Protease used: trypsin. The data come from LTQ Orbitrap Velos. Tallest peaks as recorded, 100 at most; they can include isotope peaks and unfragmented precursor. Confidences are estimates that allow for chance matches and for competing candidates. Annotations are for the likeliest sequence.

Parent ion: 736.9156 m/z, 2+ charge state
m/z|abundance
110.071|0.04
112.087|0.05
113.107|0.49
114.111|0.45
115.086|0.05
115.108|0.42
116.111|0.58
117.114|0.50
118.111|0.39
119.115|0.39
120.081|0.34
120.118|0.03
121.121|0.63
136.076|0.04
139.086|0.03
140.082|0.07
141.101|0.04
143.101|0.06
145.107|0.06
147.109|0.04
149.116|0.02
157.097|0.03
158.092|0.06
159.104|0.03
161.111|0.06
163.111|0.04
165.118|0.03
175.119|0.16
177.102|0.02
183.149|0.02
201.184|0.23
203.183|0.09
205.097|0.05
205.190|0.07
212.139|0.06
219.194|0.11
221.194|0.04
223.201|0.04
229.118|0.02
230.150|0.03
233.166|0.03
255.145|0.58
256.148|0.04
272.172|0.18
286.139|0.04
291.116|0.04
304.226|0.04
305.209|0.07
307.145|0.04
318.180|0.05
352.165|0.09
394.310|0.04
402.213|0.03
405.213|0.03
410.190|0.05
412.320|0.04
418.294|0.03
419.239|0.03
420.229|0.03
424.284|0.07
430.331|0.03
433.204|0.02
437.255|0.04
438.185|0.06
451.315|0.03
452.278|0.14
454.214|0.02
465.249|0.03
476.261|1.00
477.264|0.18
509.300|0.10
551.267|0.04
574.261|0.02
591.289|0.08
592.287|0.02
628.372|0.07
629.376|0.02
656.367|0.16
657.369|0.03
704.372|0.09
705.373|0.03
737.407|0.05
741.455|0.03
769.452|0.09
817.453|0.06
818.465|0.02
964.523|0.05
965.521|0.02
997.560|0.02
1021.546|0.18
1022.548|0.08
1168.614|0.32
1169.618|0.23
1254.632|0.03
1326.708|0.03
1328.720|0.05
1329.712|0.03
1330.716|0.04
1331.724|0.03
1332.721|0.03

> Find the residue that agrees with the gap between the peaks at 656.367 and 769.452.
Measured gap 113.085 versus residue mass 113.084: a match to leucine or isoleucine (L/I).

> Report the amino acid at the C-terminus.
Arginine, i.e. R.

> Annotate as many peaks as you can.
175.119: y1+ +R; 272.172: y2+ +P; 419.239: y3+ +F; 476.261: y4+ +G; 591.289: y5+ +D; 704.372: y6+ +L; 817.453: y7+ +I; 964.523: y8+ +F; 1021.546: y9+ +G; 452.278: b1+ +(itraq8)-F; 509.300: b2+ +G; 656.367: b3+ +F; 769.452: b4+ +I; 997.560: b6+ +LD; 158.092: y1-NH3+; 255.145: y2-NH3+; 402.213: y3-NH3+; 574.261: y5-NH3+; 424.284: a1+; 628.372: a3+; 741.455: a4+; 177.102: GF-CO internal; 205.097: GF internal; 229.118: LD internal; 286.139: LDG internal; 318.180: GFI internal; 433.204: LDGF internal; 112.087: immonium R-NH3; 305.209: whole tag; 113.107: reporter; 114.111: reporter; 115.108: reporter; 116.111: reporter; 117.114: reporter; 118.111: reporter; 119.115: reporter; 120.118: reporter; 121.121: reporter; 256.148: y2-NH3+ 13C; 477.264: y4+ 13C; 592.287: y5+ 13C; 629.376: a3+ 13C; 657.369: b3+ 13C; 705.373: y6+ 13C; 965.521: y8+ 13C; 1022.548: y9+ 13C

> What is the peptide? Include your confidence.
{"(itraq8)-FGFILDGFPR": "99%"}

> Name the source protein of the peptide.
Adenylate kinase active site lid domain-containing protein (PTTT1_LOCUS12853, A0A8J9T915), residues 77 to 86.

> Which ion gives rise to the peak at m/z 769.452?
The peak at m/z 769.452 is assigned to b4+, which represents the first 4 residues (FGFI), charge 1+.

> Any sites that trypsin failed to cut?
No missed sites.